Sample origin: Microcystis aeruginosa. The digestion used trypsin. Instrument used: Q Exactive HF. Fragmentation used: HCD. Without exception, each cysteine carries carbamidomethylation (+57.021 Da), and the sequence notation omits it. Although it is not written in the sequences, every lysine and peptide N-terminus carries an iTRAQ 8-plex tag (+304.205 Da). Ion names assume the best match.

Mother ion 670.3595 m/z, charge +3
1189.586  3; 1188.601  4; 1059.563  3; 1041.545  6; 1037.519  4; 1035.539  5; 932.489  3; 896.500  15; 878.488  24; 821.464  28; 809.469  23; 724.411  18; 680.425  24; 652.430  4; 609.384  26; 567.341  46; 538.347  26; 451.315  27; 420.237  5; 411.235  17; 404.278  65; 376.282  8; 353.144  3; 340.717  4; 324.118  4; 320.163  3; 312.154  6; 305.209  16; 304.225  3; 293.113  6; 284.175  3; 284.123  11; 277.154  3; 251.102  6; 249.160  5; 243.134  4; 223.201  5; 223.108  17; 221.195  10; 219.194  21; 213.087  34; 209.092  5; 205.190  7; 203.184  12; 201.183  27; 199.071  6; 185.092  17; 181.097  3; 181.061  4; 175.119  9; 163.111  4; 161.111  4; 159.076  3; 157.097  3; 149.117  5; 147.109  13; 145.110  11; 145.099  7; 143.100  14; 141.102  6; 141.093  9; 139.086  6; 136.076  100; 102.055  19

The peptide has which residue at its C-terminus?
Lysine, written K.

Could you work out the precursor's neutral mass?
2008.057 Da, found by subtracting 1.00728 from the m/z and multiplying the difference by 3.

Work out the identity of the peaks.
451.315 y1; 538.347 y2; 609.384 y3; 724.411 y4; 821.464 y5; 411.235 y5++; 404.278 b1; 567.341 b2; 680.425 b3; 809.469 b4; 896.500 b5; 1059.563 b6; 1188.601 b7; 932.489 y6-H2O; 878.488 b5-H2O; 1041.545 b6-H2O; 376.282 a1; 652.430 a3; 159.076 internal-AS; 185.092 internal-PD-CO; 213.087 internal-PD; 223.108 internal-SY-CO; 243.134 internal-LE; 249.160 internal-YL-CO; 251.102 internal-SY; 277.154 internal-YL; 284.123 internal-PDA; 293.113 internal-YE; 102.055 imm E; 136.076 imm Y; 305.209 intact tag

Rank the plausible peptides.
- VYLESYEPDASK, almost certain

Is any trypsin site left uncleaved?
No missed sites.

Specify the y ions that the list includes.
y1, y2, y3, y4 and y5.

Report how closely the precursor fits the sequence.
The computed m/z is 670.3611; the error is therefore -2.4 ppm.

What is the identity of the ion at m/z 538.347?
The identity of the m/z 538.347 peak is y2: the last 2 residues (SK), charge 1+.